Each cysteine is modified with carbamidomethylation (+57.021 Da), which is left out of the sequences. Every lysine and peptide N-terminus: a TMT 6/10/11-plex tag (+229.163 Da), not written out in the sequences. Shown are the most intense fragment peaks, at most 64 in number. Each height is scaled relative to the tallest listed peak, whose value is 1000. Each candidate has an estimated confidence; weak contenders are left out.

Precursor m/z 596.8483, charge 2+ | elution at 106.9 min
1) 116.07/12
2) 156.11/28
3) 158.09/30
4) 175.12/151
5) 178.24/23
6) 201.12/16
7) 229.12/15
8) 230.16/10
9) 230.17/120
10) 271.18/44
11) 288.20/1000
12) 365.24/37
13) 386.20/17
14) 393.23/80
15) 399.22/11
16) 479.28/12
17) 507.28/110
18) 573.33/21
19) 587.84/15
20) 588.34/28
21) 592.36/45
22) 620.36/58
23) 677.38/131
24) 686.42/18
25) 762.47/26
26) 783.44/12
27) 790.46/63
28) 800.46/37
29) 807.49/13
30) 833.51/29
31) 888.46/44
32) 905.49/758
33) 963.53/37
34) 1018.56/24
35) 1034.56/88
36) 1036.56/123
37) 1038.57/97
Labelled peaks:
175.12,y1 +R
288.20,y2 +L
573.33,y5 +GLD
686.42,y6 +L
800.46,y7 +N
393.23,b1 +Y
507.28,b2 +N
620.36,b3 +L
677.38,b4 +G
790.46,b5 +L
905.49,b6 +D
158.09,y1-NH3
271.18,y2-NH3
386.20,y3-NH3
783.44,y7-NH3
888.46,b6-NH3
365.24,a1
479.28,a2
592.36,a3
762.47,a5
587.84,parent-H2O++
588.34,parent-NH3++
201.12,internal-LD-CO
229.12,internal-LD
399.22,internal-LGLD
230.17,tag ion
Top hit: YNLGLDLR
Probability: 99%
Molecular formula: C51[13C]4H90N13[15N]O15 | Calculated monoisotopic mass: 1191.6815 Da | Intensity explained: 86% | Cleavages seen: 7 of 7 | From protein: Glutamate dehydrogenase 1, mitochondrial (GLUD1, A0ABI7WMV6) | Position in protein: 535-542 | Measured neutral mass: 1191.682 Da

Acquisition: The sample was sourced from Felis catus. Recorded for this sample: material: kidney cortex. The proteins underwent trypsin digestion. Mass spectrometer: Orbitrap Fusion Lumos.